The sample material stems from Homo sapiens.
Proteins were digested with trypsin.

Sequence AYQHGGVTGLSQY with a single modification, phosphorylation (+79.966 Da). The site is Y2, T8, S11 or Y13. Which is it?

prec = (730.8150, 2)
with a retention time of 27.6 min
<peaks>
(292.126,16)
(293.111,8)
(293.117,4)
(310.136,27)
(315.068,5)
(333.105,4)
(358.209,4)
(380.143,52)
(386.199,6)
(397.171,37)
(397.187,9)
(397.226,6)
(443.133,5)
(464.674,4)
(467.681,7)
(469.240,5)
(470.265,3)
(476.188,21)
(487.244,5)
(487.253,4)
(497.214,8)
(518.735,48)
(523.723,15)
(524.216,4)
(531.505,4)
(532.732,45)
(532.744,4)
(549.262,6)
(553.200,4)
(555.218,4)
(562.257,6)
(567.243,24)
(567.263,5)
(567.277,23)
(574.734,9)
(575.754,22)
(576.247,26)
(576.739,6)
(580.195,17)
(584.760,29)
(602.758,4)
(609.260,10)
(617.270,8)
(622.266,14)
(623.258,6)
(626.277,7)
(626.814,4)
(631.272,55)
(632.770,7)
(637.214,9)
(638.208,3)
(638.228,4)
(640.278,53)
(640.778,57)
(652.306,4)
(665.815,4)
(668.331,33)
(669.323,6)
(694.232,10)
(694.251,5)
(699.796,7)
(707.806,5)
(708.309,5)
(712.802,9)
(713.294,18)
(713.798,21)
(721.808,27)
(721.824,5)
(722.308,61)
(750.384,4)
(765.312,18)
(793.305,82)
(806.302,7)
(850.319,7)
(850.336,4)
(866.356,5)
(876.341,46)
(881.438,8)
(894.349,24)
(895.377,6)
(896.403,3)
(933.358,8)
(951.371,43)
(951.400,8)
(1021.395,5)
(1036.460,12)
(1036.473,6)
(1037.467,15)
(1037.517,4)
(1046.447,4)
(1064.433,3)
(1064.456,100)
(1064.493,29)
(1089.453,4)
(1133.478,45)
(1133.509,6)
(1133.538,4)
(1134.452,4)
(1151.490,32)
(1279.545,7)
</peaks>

site: Y2 | peptide: AY[Phospho]QHGGVTGLSQY. Supporting ion data: b4 at 580.195, y6 at 668.331 and b7 at 793.305. Fit: Y2, not T8. Take b10++ at 532.732, b7 at 793.305 and b10 at 1064.456: this evidence fits Y2 and not S11. Checked against b12++ at 640.278, b7 at 793.305 and b10 at 1064.456: Y2 fits, no fit for Y13.

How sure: 99%
Matched peaks: 1064.456: b10, 793.305: b7, 722.308: prec-NH3++, 640.778: b12++ 13C, 631.272: b12-H2O++, 640.278: b12++, 380.143: y3-NH3, 876.341: b8-H2O, 1133.478: b11-H2O, 532.732: b10++, 951.371: b9, 397.171: y3, 668.331: y6, 1151.490: b11, 310.136: y2, 721.808: prec-H2O++, 576.247: b11++, 567.243: b11-H2O++, 894.349: b8, 567.277: y5, 476.188: b9++, 765.312: a7, 580.195: b4, 292.126: y2-H2O, 1037.467: a10 13C, 523.723: b10-H2O++, 1036.460: a10, 694.232: b6, 637.214: b5, 881.438: y9, 933.358: b9-H2O, 293.111: y2-NH3, 467.681: b9-NH3++, 1279.545: b12, 549.262: y5-H2O, 866.356: a8, 443.133: b3, 1134.452: b11-NH3, 1046.447: b10-H2O, 524.216: b10-NH3++